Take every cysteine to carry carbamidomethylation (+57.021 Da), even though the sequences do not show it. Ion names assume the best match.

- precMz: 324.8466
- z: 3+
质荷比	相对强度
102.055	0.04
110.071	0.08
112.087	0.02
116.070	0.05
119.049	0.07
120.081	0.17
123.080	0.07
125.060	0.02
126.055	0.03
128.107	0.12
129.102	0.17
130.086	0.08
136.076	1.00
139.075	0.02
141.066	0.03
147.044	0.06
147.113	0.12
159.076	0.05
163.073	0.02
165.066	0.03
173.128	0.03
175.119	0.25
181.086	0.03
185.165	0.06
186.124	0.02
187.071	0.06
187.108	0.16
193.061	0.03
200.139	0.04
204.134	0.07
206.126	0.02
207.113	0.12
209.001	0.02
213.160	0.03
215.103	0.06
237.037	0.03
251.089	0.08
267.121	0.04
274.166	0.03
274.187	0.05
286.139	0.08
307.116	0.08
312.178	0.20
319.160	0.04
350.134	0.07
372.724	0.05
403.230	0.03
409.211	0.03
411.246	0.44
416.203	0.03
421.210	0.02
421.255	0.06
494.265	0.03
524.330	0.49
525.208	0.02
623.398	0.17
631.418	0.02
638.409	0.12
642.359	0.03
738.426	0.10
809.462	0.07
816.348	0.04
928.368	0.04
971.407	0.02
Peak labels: {"immonium H": 110.071, "immonium R-NH3": 112.087, "immonium Y": 136.076, "internal-AD-CO": 159.076, "y1": 175.119, "internal-VI-CO": 185.165, "internal-AD": 187.071, "internal-DV-CO": 187.108, "y3++": 206.126, "a2": 207.113, "internal-VI": 213.160, "internal-DV": 215.103, "internal-ADV": 286.139, "y2": 312.178, "b3": 350.134, "y3": 411.246, "y4": 524.330, "y5": 623.398, "y6": 738.426, "y7": 809.462}
Top candidate: YADVIVHR 0.99
Chemical formula: C44H69N13O12
Error: -0.9 ppm
Intensity explained: 61%
Bonds covered: 7 of 7
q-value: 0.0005
Observed mass: 971.518 Da
Order not shown by the fragments: none

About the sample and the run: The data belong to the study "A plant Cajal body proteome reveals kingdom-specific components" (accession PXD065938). Origin (species): Nicotiana benthamiana. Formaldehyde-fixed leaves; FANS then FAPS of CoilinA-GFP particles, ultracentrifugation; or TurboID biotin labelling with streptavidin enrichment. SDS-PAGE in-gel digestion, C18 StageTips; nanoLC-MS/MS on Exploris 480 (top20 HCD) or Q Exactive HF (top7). Sample conditions: material: leaf nuclear fractions and isolated Cajal bodies; extract: fluorescence-activated sorted nuclei and particles, crosslink reversed; method: label-free, Orbitrap Exploris 480, top20 HCD; pooled peak list. Proteins were subjected to digestion with trypsin. Fragment m/z values are singly charged equivalents where a charge could be assigned, and as recorded otherwise.